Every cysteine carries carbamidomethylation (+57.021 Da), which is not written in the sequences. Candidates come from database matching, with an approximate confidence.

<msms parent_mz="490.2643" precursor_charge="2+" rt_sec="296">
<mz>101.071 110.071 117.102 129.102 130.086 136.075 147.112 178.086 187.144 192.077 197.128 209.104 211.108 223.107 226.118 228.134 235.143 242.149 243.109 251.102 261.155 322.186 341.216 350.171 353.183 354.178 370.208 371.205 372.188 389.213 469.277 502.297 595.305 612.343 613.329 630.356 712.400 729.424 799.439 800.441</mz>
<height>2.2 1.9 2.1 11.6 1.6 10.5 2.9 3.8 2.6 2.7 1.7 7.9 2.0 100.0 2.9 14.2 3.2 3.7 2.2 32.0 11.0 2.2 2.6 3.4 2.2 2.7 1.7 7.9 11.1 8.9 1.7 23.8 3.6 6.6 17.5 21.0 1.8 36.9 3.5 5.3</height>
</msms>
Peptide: SYVQIQNK (prob. 0.99)
Bonds covered: 6 of 7 | Precursor neutral mass: 978.514 Da | Order not fixed by the main ion series: S1-Y2
Fragment ions:
immonium Q 101.071
y1-H2O 129.102
y1-NH3 130.086
immonium Y 136.075
y1 147.112
a2 223.107
internal VQ 228.134
internal QI 242.149
internal QN 243.109
b2 251.102
y2 261.155
internal VQI 341.216
b3 350.171
internal QIQ 370.208
y3-H2O 371.205
y3-NH3 372.188
y3 389.213
internal VQIQ 469.277
y4 502.297
y5-NH3 613.329
y5 630.356
y6-NH3 712.400
y6 729.424

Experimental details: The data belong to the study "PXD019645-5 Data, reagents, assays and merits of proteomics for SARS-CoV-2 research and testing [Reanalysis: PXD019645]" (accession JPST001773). Cell lysate digested and fractionated offline (about 48 fractions); fractions analysed by LC-MS/MS on an Orbitrap Fusion Lumos, processed with MaxQuant. The sample was digested using trypsin. Measured on Orbitrap Fusion Lumos.